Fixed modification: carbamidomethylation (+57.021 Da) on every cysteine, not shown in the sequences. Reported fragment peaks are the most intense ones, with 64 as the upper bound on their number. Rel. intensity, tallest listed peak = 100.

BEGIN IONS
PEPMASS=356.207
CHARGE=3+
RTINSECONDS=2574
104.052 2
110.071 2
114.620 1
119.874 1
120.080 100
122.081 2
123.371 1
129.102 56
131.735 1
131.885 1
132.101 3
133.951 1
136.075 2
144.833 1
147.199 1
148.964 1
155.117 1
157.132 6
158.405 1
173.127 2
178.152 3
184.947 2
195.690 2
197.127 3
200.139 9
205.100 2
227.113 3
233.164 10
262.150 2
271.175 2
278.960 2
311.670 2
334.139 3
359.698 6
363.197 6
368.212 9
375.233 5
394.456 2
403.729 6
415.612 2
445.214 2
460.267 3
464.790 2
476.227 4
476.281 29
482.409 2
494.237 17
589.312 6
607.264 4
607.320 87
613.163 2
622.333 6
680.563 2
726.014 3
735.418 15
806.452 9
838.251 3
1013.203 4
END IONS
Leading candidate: FLAKMTSRL (confident, 99%)
Mods: none; Calculated mass: 1065.6005 Da; Matched intensity: 65%; Backbone bonds with an ion: 7 of 8; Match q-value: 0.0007; Protein: Ras-related protein Rab-44 (RAB44, Q7Z6P3); Observed mass: 1065.599 Da; Order not fixed by the main ion series: S7-R8
Explained peaks: F immonium = 120.080, y5 = 607.320, y4 = 476.281, y6 = 735.418, a2 = 233.164, AK internal = 200.139, y7 = 806.452, y6++ = 368.212, y5-H2O = 589.312, y7++ = 403.729, y6-NH3++ = 359.698, y3 = 375.233, MTSR internal = 476.227, y1 = 132.101, y8++ = 460.267, y2-NH3 = 271.175, M immonium = 104.052

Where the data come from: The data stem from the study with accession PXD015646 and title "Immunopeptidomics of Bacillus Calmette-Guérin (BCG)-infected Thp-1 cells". PMA-differentiated THP-1 cells infected with BCG-GFP; lysis, immunoprecipitation with W6/32 (HLA class I), acid elution, RP-HPLC cleanup into two pooled fractions (odd/even); nanoLC-MS/MS on Orbitrap Fusion Lumos, HCD, searched with no enzyme specificity. The samples were not digested with a protease. What were the spectra measured on? Orbitrap Fusion Lumos.